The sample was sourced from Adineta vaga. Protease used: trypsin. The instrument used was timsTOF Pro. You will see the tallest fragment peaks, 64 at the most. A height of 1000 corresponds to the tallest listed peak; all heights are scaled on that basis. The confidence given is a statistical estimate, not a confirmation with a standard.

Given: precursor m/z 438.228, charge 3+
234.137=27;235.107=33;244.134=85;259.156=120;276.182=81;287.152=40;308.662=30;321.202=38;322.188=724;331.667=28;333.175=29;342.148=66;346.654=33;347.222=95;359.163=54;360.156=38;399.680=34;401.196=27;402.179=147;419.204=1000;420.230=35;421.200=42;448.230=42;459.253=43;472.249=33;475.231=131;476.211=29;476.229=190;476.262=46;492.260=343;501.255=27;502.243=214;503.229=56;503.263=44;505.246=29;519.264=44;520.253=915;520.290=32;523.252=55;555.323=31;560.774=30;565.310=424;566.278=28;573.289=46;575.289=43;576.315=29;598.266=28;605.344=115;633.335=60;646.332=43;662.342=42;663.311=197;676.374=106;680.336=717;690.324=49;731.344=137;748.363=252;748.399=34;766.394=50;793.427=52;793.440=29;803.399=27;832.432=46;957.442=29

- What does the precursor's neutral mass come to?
  Result 1311.662 Da; calc: (m/z − 1.00728) × 3.

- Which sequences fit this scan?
  1) RFDTIDKDFR [firm]

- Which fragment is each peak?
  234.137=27 [unassigned];235.107=33 [unassigned];244.134=85 [unassigned];259.156=120 [unassigned];276.182=81 [a_2];287.152=40 [b_2-17];308.662=30 [b_5-17^2];321.202=38 [unassigned];322.188=724 [y_2];331.667=28 [y_5-18^2];333.175=29 [unassigned];342.148=66 [unassigned];346.654=33 [unassigned];347.222=95 [unassigned];359.163=54 [unassigned];360.156=38 [unassigned];399.680=34 [unassigned];401.196=27 [b_3-18];402.179=147 [b_3-17];419.204=1000 [b_3];420.230=35 [unassigned];421.200=42 [unassigned];448.230=42 [unassigned];459.253=43 [unassigned];472.249=33 [unassigned];475.231=131 [unassigned];476.211=29 [unassigned];476.229=190 [unassigned];476.262=46 [unassigned];492.260=343 [a_4];501.255=27 [unassigned];502.243=214 [b_4-18];503.229=56 [b_4-17];503.263=44 [unassigned];505.246=29 [unassigned];519.264=44 [unassigned];520.253=915 [b_4];520.290=32 [unassigned];523.252=55 [unassigned];555.323=31 [unassigned];560.774=30 [b_9-18^2];565.310=424 [y_4];566.278=28 [unassigned];573.289=46 [unassigned];575.289=43 [unassigned];576.315=29 [unassigned];598.266=28 [unassigned];605.344=115 [a_5];633.335=60 [b_5];646.332=43 [unassigned];662.342=42 [unassigned];663.311=197 [y_5-17];676.374=106 [unassigned];680.336=717 [y_5];690.324=49 [unassigned];731.344=137 [unassigned];748.363=252 [b_6];748.399=34 [unassigned];766.394=50 [unassigned];793.427=52 [y_6];793.440=29 [unassigned];803.399=27 [unassigned];832.432=46 [unassigned];957.442=29 [unassigned]

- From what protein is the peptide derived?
  Dynein beta chain, ciliary (EDS130_LOCUS5098, A0A813T3S5, Adineta ricciae), residues 1561 to 1570; the same sequence is also encoded elsewhere (other genes: 8).

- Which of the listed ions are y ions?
  y2, y4, y5 and y6.

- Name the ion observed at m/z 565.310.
  The peak at m/z 565.310 belongs to y_4, i.e. the last 4 residues (KDFR), charge 1+.

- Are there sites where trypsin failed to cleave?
  2 (after R1 and K7).